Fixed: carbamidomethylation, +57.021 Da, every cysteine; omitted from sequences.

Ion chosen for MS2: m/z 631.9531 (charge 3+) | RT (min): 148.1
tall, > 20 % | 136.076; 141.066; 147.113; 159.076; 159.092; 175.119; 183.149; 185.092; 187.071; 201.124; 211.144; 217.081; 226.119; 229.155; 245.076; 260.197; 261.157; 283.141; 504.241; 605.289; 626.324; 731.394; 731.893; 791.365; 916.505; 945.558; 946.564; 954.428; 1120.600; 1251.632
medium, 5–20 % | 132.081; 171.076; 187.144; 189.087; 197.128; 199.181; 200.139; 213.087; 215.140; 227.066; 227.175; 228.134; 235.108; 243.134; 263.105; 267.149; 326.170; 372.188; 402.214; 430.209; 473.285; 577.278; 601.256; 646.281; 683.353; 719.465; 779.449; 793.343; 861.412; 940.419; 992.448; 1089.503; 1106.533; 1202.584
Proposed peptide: TDPQGFFFYWTDQNK (confidence 99%)
Chemical formula: C90H116N20O26
Mass error: +0.3 ppm
Matched intensity: 36%
Backbone bonds with an ion: 9 of 14
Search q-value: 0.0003
Source protein: 1-phosphatidylinositol 4,5-bisphosphate phosphodiesterase beta-1 (Plcb1, Q9Z1B3)
Protein's organism: Mus musculus
Measured neutral mass: 1892.837 Da
Stretches of unproven order: T1-D2, P3-F6, D12-Q13
Peak identities: y1 (147.113) | y2 (261.157) | y4 (504.241) | y5 (605.289) | y6 (791.365) | y7 (954.428) | b2 (217.081) | b6 (646.281) | b7 (793.343) | b8 (940.419) | y3-17 (372.188) | a2 (189.087) | int. PQG (283.141) | int. PQGF (430.209) | int. PQGFF (577.278) | Y immonium (136.076) | W immonium (159.092)
Another precursor seems to contribute: ADEDPIMGFHQMFLLK, 3+, precursor 631.31. Ions: b2 (187.071) | y2 (260.197) | y6 (779.449) | y7 (916.505) | y9 (1120.600) | y10 (1251.632)

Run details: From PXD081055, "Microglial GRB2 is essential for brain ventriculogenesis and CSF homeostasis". Species sampled: Mus musculus. The sample: material: whole brain; genotype: wild type (Grb2 fl/fl control). The proteins underwent trypsin digestion. Acquired on Q Exactive Plus with HCD.